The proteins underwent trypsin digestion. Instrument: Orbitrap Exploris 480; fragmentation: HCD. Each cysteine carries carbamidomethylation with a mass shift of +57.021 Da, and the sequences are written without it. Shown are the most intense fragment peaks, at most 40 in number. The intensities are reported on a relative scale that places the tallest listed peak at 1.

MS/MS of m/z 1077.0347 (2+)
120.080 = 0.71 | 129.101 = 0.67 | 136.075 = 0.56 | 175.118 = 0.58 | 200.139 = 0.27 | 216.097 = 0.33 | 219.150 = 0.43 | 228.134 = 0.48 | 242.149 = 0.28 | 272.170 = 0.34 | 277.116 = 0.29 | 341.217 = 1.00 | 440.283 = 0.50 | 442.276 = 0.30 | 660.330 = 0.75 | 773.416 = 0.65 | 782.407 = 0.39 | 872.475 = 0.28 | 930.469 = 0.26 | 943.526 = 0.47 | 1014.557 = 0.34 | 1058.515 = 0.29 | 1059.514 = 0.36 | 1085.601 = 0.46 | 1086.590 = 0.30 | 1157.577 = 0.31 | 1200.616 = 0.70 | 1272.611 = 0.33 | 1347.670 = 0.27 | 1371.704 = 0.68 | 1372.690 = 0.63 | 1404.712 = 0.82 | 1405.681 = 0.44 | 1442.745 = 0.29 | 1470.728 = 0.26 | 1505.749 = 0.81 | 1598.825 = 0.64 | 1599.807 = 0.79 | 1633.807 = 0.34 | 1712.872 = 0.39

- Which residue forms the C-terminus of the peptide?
  Arginine [R].

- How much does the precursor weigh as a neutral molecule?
  It comes to 2152.055 Da, via (m/z − 1.00728) × 2.

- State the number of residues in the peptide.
  A total of 22 residues.

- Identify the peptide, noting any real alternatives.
  1. VFEGSGATGFDAAAVIGADLER (high)

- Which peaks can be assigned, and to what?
  120.080,Imm-F
175.118,y1+
216.097,int SGA
219.150,a2+
242.149,int AAV
277.116,int FE
341.217,int AVIG
660.330,y6+
773.416,y7+
872.475,y8+
943.526,y9+
1014.557,y10+
1085.601,y11+
1200.616,y12+
1347.670,y13+
1404.712,y14+
1505.749,y15+
1633.807,y17+

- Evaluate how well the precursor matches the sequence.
  Compared with the calculated m/z (1077.0291), the error amounts to +5.2 ppm.

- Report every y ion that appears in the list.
  y1, y6, y7, y8, y9, y10, y11, y12, y13, y14, y15 and y17.

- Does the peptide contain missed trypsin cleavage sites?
  The peptide contains none.

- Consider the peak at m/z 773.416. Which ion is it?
  Peak m/z 773.416 -> y7+: the last 7 residues (IGADLER), charge 1+.